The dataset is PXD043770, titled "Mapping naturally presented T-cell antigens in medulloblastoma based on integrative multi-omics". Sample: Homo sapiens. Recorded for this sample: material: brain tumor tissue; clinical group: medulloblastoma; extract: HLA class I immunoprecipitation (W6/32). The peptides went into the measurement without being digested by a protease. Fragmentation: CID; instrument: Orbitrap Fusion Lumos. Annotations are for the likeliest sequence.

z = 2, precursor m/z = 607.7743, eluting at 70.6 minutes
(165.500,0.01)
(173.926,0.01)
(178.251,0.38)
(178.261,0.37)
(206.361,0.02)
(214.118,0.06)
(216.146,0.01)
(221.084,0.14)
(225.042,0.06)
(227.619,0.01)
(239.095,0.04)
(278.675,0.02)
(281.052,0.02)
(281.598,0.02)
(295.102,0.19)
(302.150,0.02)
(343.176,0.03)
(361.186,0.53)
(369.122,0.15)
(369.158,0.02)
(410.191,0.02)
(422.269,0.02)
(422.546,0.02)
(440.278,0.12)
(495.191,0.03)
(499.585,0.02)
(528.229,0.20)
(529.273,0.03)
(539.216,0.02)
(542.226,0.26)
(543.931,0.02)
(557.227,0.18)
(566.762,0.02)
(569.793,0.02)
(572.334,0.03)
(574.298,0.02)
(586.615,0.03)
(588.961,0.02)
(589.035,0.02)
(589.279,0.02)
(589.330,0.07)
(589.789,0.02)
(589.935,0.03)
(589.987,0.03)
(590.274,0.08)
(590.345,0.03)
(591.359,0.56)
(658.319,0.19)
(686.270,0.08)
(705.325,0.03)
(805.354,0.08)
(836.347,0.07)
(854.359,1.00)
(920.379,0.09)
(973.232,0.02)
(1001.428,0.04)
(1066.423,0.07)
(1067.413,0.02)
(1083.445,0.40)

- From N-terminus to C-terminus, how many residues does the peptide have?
  The peptide has 10 residues.

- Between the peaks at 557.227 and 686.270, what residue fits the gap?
  The match is glutamate (E): gap 129.043, residue mass 129.043.

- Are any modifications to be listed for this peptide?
  Yes. What should be reported: oxidation on M7.

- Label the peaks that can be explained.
  410.191 = y3 +DYL, 557.227 = y4 +M[Oxidation], 686.270 = y5 +E, 854.359 = y7 +PA, 1001.428 = y8 +F, 214.118 = b2 +NV, 361.186 = b3 +F, 529.273 = b5 +PA, 658.319 = b6 +E, 805.354 = b7 +M[Oxidation], 920.379 = b8 +D, 1083.445 = b9 +Y, 539.216 = y4-H2O, 836.347 = y7-H2O, 343.176 = b3-H2O, 1066.423 = b9-NH3

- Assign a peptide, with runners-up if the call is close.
  NVFPAEM[Oxidation]DYL, 0.99

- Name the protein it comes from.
  Membrane protein MLC1 (MLC1, Q15049), residues 74 to 83.